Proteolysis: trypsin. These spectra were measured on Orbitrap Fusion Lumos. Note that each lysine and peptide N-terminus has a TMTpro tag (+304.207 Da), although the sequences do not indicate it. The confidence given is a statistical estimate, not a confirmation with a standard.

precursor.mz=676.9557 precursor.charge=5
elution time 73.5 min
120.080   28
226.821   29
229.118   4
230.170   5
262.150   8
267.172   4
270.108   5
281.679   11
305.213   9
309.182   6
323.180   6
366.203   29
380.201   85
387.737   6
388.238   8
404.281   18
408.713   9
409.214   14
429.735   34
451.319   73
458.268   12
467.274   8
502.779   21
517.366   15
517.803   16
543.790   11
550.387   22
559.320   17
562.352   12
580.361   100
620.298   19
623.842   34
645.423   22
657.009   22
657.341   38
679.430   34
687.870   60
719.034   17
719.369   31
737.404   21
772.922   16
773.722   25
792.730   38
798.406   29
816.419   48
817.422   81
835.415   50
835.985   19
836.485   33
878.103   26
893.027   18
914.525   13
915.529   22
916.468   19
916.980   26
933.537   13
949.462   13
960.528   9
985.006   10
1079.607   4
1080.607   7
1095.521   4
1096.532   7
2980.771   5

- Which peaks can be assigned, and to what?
  y2-H2O^2 (281.679), cleaved tag (305.213), y1 (451.319), b6^2 (502.779), b7^2 (559.320), y2-H2O (562.352), y2 (580.361), b8^2 (623.842), b15^3 (657.009), b15^3 M+1 (657.341), y3 (679.430), b9^2 (687.870), b16^3 (719.034), b10^2 (737.404), b11^2 (772.922), b15^2 (985.006)

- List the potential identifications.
  MRPSLDIEQVATGEHWYGQQAVEK, probability 99%
Likely co-fragmented peptide: VLQEGTFMPVGATESR, 3+, precursor 676.02. Ions: y2 (262.150), b2 (517.366), y6 (620.298), b3 (645.423), y7 (719.369), y8 (816.419), b7 (1079.607)